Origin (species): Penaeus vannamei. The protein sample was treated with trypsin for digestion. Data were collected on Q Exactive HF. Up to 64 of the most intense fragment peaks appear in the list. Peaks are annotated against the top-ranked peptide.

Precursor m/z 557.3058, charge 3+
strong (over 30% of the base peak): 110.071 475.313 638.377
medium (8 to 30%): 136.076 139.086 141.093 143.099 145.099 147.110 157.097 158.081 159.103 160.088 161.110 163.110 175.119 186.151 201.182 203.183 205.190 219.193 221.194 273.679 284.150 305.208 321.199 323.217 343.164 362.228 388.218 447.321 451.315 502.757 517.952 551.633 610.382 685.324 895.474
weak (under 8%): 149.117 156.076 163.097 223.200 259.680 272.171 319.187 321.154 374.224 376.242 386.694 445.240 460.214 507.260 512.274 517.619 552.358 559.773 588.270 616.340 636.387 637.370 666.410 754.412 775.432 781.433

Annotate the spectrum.
552.358 = y2, 666.410 = y3, 781.433 = y4, 895.474 = y5, 362.228 = b1, 475.313 = b2, 638.377 = b3, 775.432 = b4, 388.218 = b4^2, 445.240 = b5^2, 502.757 = b6^2, 559.773 = b7^2, 447.321 = a2, 610.382 = a3, 551.633 = p-NH3^3, 110.071 = immonium H, 136.076 = immonium Y, 305.208 = intact tag

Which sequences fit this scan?
(itraq8)-GIYHNDNK(itraq8)T (prob. 99%)

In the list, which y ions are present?
y2, y3, y4 and y5.

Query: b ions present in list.
b1, b2, b3, b4, b5, b6 and b7.